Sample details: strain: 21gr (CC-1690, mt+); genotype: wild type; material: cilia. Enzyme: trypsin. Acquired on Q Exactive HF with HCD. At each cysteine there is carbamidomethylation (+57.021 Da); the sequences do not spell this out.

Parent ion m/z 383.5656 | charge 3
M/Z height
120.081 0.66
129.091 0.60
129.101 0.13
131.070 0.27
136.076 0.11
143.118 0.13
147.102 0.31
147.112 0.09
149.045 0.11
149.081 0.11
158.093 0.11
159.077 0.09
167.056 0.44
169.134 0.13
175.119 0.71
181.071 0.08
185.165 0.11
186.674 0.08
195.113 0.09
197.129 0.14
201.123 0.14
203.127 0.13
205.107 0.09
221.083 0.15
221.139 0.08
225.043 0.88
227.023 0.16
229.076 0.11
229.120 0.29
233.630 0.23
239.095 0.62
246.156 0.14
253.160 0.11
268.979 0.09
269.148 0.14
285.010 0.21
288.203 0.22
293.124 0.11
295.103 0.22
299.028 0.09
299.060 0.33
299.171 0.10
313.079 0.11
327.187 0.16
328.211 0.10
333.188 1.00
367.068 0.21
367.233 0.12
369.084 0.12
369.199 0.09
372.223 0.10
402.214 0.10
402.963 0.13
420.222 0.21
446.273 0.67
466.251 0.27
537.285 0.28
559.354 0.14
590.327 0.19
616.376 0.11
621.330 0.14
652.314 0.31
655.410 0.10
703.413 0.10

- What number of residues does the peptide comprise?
  10 amino acid residues.

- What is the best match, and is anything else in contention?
  KYQIGLLSAR [0.99]

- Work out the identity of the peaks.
  333.188 = y3; 175.119 = y1; 446.273 = y4; 420.222 = b3; 590.327 = b5; 246.156 = y2; 559.354 = y5; 158.093 = y1-NH3; 616.376 = y6; 136.076 = imm. Y; 703.413 = b6; 299.171 = internal-QIG; 402.214 = b3-H2O